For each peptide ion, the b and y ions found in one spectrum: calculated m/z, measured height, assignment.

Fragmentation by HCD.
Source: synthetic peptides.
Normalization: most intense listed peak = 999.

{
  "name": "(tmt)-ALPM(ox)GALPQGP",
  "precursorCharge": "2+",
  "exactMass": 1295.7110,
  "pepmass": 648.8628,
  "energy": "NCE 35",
  "peaks": [[116.071, 210, "y1"], [173.092, 350, "y2"], [301.151, 100, "y3"], [301.207, 170, "b1"], [398.203, 999, "y4"], [414.291, 789, "b2"], [511.287, 70, "y5"], [658.380, 50, "b4"], [715.401, 160, "b5"], [786.438, 769, "b6"], [899.522, 639, "b7"], [1124.634, 40, "b9"]]
}

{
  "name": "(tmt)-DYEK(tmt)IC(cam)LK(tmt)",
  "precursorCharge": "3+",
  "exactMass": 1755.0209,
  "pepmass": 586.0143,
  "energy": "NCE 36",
  "peaks": [[325.199, 10, "y3^2"], [345.197, 929, "b1"], [376.276, 719, "y1"], [489.360, 370, "y2"], [497.784, 509, "b4^2"], [508.260, 200, "b2"], [554.326, 380, "b5^2"], [560.370, 529, "y5^2"], [624.891, 210, "y6^2"], [634.341, 440, "b6^2"], [637.303, 450, "b3"], [649.390, 869, "y3"], [690.883, 280, "b7^2"], [706.423, 999, "y7^2"], [762.474, 420, "y4"], [994.561, 70, "b4"], [1107.645, 60, "b5"], [1119.732, 20, "y5"], [1267.676, 20, "b6"], [1380.760, 20, "b7"]]
}

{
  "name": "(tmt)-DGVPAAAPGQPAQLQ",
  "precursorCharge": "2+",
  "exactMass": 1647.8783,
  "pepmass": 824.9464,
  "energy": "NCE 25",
  "peaks": [[147.076, 80, "y1"], [260.160, 150, "y2"], [345.197, 10, "b1"], [388.219, 60, "y3"], [402.219, 20, "b2"], [501.287, 340, "b3"], [556.309, 519, "y5"], [669.377, 70, "b5"], [684.367, 20, "y6"], [740.414, 250, "b6"], [811.451, 999, "b7"], [838.442, 390, "y8"], [909.479, 60, "y9"], [965.525, 30, "b9"], [1093.584, 569, "b10"], [1148.606, 40, "y12"], [1261.674, 70, "b12"], [1389.732, 70, "b13"]]
}

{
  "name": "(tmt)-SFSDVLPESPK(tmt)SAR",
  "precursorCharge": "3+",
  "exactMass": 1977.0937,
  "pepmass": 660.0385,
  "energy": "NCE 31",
  "peaks": [[175.119, 220, "y1"], [246.156, 20, "y2"], [317.202, 100, "b1"], [394.253, 90, "y5^2"], [437.769, 719, "y6^2"], [464.271, 70, "b2"], [550.817, 819, "y8^2"], [607.359, 150, "y9^2"], [656.893, 789, "y10^2"], [666.330, 999, "b4"], [714.406, 60, "y11^2"], [757.922, 110, "y12^2"], [765.398, 639, "b5"], [787.499, 100, "y5"], [823.464, 40, "b11^2"], [831.457, 120, "y13^2"], [866.980, 50, "b12^2"], [874.531, 110, "y6"], [878.482, 559, "b6"], [902.498, 240, "b13^2"], [1003.573, 50, "y7"], [1100.626, 709, "y8"], [1104.578, 220, "b8"], [1191.609, 30, "b9"], [1213.710, 60, "y9"]]
}

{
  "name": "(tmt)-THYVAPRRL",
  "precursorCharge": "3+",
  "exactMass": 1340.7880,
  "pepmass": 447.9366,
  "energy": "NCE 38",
  "peaks": [[132.102, 100, "y1"], [234.642, 190, "b2^2"], [271.182, 50, "y4^2"], [288.203, 70, "y2"], [316.174, 270, "b3^2"], [331.218, 190, "b1"], [356.235, 30, "y6^2"], [365.708, 70, "b4^2"], [437.767, 70, "y7^2"], [449.753, 60, "b6^2"], [468.277, 999, "b2"], [506.296, 130, "y8^2"], [612.394, 60, "y5"], [631.340, 170, "b3"], [711.462, 40, "y6"], [730.409, 60, "b4"], [874.526, 80, "y7"]]
}

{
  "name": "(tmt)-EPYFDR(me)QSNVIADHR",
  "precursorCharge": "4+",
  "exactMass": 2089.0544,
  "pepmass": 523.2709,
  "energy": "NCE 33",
  "peaks": [[156.593, 20, "y2^2"], [175.119, 70, "y1"], [214.106, 10, "y3^2"], [249.625, 60, "y4^2"], [306.167, 70, "y5^2"], [312.178, 609, "y2"], [359.213, 80, "b1"], [427.205, 80, "y3"], [456.266, 80, "b2"], [498.242, 569, "y4"], [526.274, 30, "b6^2"], [590.303, 50, "b7^2"], [611.326, 230, "y5"], [619.329, 120, "b3"], [633.819, 120, "b8^2"], [662.839, 10, "y11^2"], [690.841, 999, "b9^2"], [710.394, 20, "y6"], [736.374, 20, "y12^2"], [740.375, 539, "b10^2"], [796.917, 40, "b11^2"], [881.424, 20, "b5"]]
}

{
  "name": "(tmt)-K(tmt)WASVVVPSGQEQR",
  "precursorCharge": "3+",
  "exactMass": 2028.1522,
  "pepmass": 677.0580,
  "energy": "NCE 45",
  "peaks": [[175.119, 310, "y1"], [294.218, 210, "b1^2"], [303.178, 340, "y2"], [309.154, 10, "y5^2"], [387.257, 240, "b2^2"], [401.196, 20, "y7^2"], [422.776, 509, "b3^2"], [432.220, 20, "y3"], [466.292, 999, "b4^2"], [515.826, 290, "b5^2"], [560.279, 10, "y4"], [565.360, 110, "b6^2"], [587.428, 110, "b1"], [614.895, 20, "b7^2"], [617.300, 50, "y5"], [704.332, 100, "y6"], [773.507, 30, "b2"], [801.385, 220, "y7"], [844.545, 50, "b3"], [900.453, 50, "y8"], [931.577, 80, "b4"], [999.522, 30, "y9"], [1030.645, 30, "b5"], [1098.590, 10, "y10"], [1129.713, 10, "b6"], [1185.622, 10, "y11"]]
}